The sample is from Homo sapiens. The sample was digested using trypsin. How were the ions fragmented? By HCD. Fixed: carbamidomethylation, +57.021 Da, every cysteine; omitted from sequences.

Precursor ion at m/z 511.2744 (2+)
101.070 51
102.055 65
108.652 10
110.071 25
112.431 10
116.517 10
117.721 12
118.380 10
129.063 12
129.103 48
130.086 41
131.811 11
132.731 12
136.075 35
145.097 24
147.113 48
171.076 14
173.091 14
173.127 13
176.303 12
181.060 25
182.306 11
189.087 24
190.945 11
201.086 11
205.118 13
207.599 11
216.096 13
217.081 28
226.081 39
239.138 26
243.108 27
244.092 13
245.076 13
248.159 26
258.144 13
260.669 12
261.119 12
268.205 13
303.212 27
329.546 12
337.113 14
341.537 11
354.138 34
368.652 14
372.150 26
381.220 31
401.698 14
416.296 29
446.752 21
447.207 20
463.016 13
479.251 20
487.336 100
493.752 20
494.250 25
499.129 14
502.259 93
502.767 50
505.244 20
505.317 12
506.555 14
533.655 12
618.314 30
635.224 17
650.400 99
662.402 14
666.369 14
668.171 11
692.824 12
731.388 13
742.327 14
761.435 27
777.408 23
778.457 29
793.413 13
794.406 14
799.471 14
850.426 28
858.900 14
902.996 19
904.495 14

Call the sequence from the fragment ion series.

In neutral form, the 2+ precursor at m/z 511.2744 has a mass of 1020.534 Da.

Start at 19.018 (water plus a proton) and follow the y series from the C-terminus:
y1 147.113: +128.095 = K
y2 303.212: +156.099 = R
y3 416.296: +113.084 = L/I
y4 487.336: +71.040 = A
y5 650.400: +163.064 = Y
y6 778.457: +128.057 = Q
Interval from the last y ion to the full peptide (MH+): 243.08 = a gap (could be D + Q, or E + N, or G + W, in either order)

From the N-terminus, the b series, with one proton (1.007) as its origin:
b2 244.092: +243.085 = a gap (could be D + Q, or E + N, or G + W, in either order)
b3 372.150: +128.058 = Q

Putting the steps together: [gap 243.085]QYALRK. This is not a full sequence. Any L could be I.

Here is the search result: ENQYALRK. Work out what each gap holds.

243.085 Da is EN, whose residues add up to 243.086.
The whole peptide comes to 1020.535 Da, against 1020.534 measured.

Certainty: very high, 99%
Fragment ions:
ion	m/z
y1	147.11
y2	303.21
y3	416.30
y4	487.34
y5	650.40
y6	778.46
y7^2	446.75
b2	244.09
b3	372.15
y1-H2O	129.10
y1-NH3	130.09
y6-NH3	761.44
y6-NH3^2	381.22
b2-H2O	226.08
b3-H2O	354.14
a1	102.06
a2	216.10
parent-NH3^2	502.77
imm(Q)	101.07
imm(Y)	136.08